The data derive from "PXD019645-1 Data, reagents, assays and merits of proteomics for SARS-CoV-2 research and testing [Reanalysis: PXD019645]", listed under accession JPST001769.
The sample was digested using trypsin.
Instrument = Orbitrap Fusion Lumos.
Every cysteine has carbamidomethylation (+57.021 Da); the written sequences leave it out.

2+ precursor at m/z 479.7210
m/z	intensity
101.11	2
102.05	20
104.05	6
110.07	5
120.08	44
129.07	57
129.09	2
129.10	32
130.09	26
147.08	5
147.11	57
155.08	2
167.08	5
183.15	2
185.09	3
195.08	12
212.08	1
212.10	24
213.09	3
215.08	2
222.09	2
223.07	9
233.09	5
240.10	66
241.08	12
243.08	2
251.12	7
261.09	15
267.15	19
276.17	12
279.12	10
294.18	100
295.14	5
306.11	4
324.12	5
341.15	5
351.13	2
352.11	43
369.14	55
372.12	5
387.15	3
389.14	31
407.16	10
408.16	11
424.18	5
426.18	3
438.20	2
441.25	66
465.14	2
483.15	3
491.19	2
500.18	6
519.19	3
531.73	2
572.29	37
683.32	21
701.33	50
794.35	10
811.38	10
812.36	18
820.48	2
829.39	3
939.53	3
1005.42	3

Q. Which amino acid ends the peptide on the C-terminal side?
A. K (lysine).

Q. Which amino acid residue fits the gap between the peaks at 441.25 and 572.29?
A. Gap 131.04: methionine (M), residue mass 131.04.

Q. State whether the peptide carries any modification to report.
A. The answer is no.

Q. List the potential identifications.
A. EQEMFFK
Match probability: 0.99

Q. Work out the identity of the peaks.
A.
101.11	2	imm(K)
102.05	20	a1
104.05	6	imm(M)
110.07	5	n/a
120.08	44	imm(F)
129.07	57	n/a
129.09	2	n/a
129.10	32	y1-H2O
130.09	26	y1-NH3
147.08	5	n/a
147.11	57	y1
155.08	2	n/a
167.08	5	n/a
183.15	2	n/a
185.09	3	n/a
195.08	12	n/a
212.08	1	n/a
212.10	24	n/a
213.09	3	n/a
215.08	2	n/a
222.09	2	n/a
223.07	9	n/a
233.09	5	int EM-CO
240.10	66	b2-H2O
241.08	12	b2-NH3
243.08	2	int EM-H2O
251.12	7	int MF-CO
261.09	15	int EM
267.15	19	int FF-CO
276.17	12	y2-H2O
279.12	10	int MF
294.18	100	y2
295.14	5	int FF
306.11	4	n/a
324.12	5	n/a
341.15	5	n/a
351.13	2	n/a
352.11	43	n/a
369.14	55	b3-H2O
372.12	5	n/a
387.15	3	b3
389.14	31	n/a
407.16	10	n/a
408.16	11	int EMF
424.18	5	n/a
426.18	3	int MFF
438.20	2	n/a
441.25	66	y3
465.14	2	n/a
483.15	3	n/a
491.19	2	n/a
500.18	6	b4-H2O
519.19	3	n/a
531.73	2	n/a
572.29	37	y4
683.32	21	y5-H2O
701.33	50	y5
794.35	10	n/a
811.38	10	y6-H2O
812.36	18	y6-NH3
820.48	2	n/a
829.39	3	y6
939.53	3	n/a
1005.42	3	n/a

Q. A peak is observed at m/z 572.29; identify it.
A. That peak, m/z 572.29, is y4: the last 4 residues (MFFK), charge 1+.

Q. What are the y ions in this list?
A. y1, y2, y3, y4, y5 and y6.

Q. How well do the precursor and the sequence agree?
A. The calculated value is m/z 479.7206, and the resulting error is +0.9 ppm.

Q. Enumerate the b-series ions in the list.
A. b3.